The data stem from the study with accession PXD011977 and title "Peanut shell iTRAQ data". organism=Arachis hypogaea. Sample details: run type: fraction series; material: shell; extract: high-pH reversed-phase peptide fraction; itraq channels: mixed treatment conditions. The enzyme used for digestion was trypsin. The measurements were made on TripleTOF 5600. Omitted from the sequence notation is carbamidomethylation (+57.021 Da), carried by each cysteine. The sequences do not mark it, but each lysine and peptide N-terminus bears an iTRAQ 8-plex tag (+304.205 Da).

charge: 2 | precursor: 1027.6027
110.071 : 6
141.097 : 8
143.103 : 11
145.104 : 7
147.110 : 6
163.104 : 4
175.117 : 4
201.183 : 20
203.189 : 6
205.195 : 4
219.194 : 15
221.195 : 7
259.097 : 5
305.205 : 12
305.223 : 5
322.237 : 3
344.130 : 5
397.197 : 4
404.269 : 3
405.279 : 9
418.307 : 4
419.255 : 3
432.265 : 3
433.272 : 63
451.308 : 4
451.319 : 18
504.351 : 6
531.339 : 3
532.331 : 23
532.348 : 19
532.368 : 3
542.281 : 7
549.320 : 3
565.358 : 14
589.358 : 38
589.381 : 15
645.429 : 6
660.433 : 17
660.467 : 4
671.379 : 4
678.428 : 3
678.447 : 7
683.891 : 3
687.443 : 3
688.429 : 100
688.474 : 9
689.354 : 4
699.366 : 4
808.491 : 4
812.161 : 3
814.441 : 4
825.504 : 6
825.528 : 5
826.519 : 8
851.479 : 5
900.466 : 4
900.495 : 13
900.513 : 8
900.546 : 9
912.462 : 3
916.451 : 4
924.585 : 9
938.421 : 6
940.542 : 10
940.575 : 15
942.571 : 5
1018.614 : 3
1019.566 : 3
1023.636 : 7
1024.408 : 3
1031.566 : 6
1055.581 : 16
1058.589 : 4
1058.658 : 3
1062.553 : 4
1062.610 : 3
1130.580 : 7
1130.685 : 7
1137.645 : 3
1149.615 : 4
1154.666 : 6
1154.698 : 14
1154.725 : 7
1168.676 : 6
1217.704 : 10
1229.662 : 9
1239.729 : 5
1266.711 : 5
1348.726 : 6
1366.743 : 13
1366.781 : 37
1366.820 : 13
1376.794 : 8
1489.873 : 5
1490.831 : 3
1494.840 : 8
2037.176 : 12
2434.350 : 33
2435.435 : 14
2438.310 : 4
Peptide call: QVGVPN[Deamidated]MVVFLNK (confidence 98%)
PTMs: deamidation on N6
Elemental formula: C80[13C]14H156N22[15N]2O24S
Precursor mass error: +2.6 ppm
Intensity explained: 42%
Residues whose order the peaks leave open: P5-N6
Assignments:
mz,ion
688.429,b(4)
433.272,b(1)
589.358,b(3)
1366.781,y(9)
532.348,b(2)
451.319,y(1)
660.433,y(3)-H2O
565.358,y(2)
1154.698,y(7)
405.279,a(1)
924.585,y(5)
900.513,b(6)
678.447,y(3)
1023.636,y(6)
825.504,y(4)
504.351,a(2)
1031.566,b(7)
344.130,PN[Deamidated]M internal
808.491,y(4)-NH3
683.891,y(9)++
1137.645,y(7)-NH3
1018.614,p-H2O++